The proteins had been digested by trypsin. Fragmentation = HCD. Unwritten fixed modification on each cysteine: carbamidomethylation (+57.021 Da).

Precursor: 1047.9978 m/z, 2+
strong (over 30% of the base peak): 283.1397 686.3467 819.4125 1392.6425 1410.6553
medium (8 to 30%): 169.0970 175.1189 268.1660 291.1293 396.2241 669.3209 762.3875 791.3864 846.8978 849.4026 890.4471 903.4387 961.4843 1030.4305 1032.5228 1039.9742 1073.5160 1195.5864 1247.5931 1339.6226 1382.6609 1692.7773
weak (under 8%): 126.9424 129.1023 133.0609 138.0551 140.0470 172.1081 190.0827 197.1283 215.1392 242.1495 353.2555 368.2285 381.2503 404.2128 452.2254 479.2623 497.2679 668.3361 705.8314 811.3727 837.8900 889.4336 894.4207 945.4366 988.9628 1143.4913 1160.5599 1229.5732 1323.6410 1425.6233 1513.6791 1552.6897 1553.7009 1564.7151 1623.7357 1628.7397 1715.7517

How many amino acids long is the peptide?
The peptide has 20 residues.

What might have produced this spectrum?
GIATEADNQYAAAGPNVNYR - near certain

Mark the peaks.
175.1189 [y(1)+]; 242.1495 [b(3)+]; 452.2254 [y(3)+]; 762.3875 [y(6)+]; 819.4125 [y(7)+]; 890.4471 [y(8)+]; 961.4843 [y(9)+]; 1032.5228 [y(10)+]; 1195.5864 [y(11)+]; 1323.6410 [y(12)+]; 1623.7357 [y(15)+]

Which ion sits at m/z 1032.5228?
m/z 1032.5228 is due to y(10)+, that is, the last 10 residues (AAAGPNVNYR), charge 1+.

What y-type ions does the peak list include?
y1, y3, y6, y7, y8, y9, y10, y11, y12 and y15.

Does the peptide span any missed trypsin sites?
Missed sites: 0.

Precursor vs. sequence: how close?
The theoretical value, m/z 1047.9956, yields a relative error of +2.1 ppm.